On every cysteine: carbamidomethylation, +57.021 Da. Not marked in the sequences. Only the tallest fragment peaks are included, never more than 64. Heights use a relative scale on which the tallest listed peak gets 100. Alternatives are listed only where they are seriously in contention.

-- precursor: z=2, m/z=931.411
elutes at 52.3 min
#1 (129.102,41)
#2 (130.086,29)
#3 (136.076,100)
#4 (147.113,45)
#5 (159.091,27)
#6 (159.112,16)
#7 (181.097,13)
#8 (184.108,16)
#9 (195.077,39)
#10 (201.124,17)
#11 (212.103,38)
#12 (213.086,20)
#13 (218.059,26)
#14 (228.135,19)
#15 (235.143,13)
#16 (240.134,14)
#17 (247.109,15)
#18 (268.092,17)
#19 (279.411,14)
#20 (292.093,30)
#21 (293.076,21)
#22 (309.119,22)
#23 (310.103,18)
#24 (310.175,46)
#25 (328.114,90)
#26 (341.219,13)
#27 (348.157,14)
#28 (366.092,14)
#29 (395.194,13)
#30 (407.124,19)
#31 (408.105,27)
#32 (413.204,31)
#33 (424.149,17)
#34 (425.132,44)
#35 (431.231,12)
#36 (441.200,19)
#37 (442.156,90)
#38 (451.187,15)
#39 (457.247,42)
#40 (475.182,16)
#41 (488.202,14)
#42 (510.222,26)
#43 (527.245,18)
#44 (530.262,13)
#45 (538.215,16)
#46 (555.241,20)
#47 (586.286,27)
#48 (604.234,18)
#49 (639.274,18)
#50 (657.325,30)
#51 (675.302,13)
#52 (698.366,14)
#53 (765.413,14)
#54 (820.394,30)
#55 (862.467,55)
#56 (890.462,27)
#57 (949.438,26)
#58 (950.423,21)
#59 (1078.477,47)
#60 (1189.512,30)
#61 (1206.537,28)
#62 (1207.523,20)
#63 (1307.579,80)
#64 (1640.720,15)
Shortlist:
* NPDDITQEEYAEFYK | near certain, 99%
Molecular formula: C83H116N18O31 | Bond coverage: 12 of 14 | Protein's organism: Elysia crispata | Residues whose order the peaks leave open: N1-P2
Labelled peaks: 136.076 Y immonium, 442.156 b4+, 328.114 internal PDD, 1307.579 y10+, 1078.477 y8+, 310.175 y2+, 147.113 y1+, 425.132 b4-NH3+, 457.247 y3+, 129.102 y1-H2O+, 195.077 b2-NH3+, 212.103 b2+, 820.394 y6+, 657.325 y5+, 1189.512 y9-NH3+, 130.086 y1-NH3+, 1206.537 y9+, 586.286 y4+, 949.438 y7+, 309.119 b3-H2O+, 555.241 b5+, 213.086 internal PD, 441.200 internal PDDI, 310.103 b3-NH3+, 527.245 a5+, 424.149 b4-H2O+, 184.108 a2+, 538.215 b5-NH3+, 348.157 internal AEF, 488.202 internal TQEE

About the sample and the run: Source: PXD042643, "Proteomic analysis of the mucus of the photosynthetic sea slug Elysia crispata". The sample was obtained from Elysia crispata. The sample: material: mucus; time: adult. The sample was digested using trypsin. Spectra were acquired by HCD fragmentation; the instrument was Q Exactive.